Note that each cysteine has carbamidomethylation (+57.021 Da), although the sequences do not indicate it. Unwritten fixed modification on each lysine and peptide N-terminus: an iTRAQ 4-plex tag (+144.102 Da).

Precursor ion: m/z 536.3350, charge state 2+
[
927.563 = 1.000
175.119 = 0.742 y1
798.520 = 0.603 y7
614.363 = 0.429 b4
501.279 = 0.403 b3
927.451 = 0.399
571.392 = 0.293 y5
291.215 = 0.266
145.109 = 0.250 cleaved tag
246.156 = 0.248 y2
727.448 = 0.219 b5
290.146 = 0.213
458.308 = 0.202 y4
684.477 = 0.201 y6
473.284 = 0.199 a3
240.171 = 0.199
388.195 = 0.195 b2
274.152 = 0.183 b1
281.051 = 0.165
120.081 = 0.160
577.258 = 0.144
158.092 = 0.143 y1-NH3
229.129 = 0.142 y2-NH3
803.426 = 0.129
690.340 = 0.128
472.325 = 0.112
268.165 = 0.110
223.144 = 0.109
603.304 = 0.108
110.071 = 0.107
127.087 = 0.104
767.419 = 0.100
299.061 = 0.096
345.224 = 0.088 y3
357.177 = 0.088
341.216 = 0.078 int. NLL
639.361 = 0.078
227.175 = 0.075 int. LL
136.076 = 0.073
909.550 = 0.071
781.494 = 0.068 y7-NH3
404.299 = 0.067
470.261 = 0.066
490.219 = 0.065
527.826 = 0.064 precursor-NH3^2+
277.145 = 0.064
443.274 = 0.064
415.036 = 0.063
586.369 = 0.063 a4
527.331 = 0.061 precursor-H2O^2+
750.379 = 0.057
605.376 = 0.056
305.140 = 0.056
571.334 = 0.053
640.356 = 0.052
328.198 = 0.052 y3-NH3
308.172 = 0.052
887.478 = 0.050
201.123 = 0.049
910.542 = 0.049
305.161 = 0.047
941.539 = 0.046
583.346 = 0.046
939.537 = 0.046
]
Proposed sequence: ENLLLVAR (near certain)
Modified residues: only the fixed ones | Elemental formula: C45[13C]3H86N13[15N]O13 | Theoretical neutral mass: 1070.6570 Da | Bond coverage: 7 of 7 | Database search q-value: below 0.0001 | Source protein: Dynein axonemal heavy chain 2 (Dnah2, P0C6F1) | Protein positions: 708-715 | Organism: Mus musculus | Residues the ladder does not order: none

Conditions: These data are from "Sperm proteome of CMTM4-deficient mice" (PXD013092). The sample derives from Mus musculus. Recorded for this sample: material: sperm; itraq mix: Cmtm4 knockout and wild type. Proteins were cut into peptides with trypsin. Instrument = Q Exactive.